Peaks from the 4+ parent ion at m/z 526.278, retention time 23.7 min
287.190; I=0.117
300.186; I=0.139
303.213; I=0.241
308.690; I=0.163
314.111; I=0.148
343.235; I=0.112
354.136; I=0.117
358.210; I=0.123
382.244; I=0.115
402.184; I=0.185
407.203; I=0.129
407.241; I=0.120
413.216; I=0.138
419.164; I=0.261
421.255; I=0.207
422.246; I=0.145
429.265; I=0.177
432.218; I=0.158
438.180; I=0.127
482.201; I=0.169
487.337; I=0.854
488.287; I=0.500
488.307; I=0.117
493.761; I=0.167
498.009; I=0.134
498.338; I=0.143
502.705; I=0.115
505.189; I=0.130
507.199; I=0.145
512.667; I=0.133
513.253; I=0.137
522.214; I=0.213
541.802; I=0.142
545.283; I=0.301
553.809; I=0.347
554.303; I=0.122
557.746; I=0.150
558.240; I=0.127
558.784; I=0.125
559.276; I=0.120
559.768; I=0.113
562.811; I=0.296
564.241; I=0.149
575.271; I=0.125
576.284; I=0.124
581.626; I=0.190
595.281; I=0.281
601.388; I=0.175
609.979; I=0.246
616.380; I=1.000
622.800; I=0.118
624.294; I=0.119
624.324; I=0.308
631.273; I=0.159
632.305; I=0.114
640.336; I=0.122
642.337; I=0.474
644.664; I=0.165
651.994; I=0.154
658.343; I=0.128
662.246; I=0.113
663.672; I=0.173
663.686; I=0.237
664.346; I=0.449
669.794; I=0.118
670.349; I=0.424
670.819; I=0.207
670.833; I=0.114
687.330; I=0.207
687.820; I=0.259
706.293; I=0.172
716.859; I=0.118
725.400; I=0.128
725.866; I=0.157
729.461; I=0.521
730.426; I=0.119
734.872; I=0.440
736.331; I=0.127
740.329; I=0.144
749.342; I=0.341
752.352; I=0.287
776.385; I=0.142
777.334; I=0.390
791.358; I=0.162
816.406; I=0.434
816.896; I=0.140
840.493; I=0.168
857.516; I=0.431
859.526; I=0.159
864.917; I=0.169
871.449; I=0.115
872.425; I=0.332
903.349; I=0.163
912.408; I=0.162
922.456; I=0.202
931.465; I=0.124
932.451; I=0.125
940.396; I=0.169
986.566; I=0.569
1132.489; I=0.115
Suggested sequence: LKTQYEESHEQIEALRK
Confidence: 50%
Could also be: IKTQYEESHEQIEALRK (confidence 50%)
The I/L forms fit the peaks equally well.
Observed mass: 2101.083 Da
Ion assignments (top candidate): [(303.213, "y2+"), (308.690, "y5++"), (343.235, "b3+"), (358.210, "int. KTQ"), (429.265, "y7++"), (482.201, "int. SHEQ"), (487.337, "y4+"), (498.009, "y16++++"), (553.809, "y9-NH3++"), (616.380, "y5+"), (663.672, "y16+++"), (670.349, "y11++"), (687.330, "b11++"), (725.866, "y12-H2O++"), (729.461, "y6+"), (734.872, "y12++"), (816.406, "y13++"), (840.493, "y7-NH3+"), (857.516, "y7+"), (922.456, "y15-NH3++"), (986.566, "y8+")]

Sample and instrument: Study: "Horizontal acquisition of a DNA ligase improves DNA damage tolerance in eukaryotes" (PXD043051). Species: Adineta vaga. Experimental condition: material: whole animal soluble protein extract. Cleavage enzyme: trypsin. Analysis was carried out on timsTOF Pro.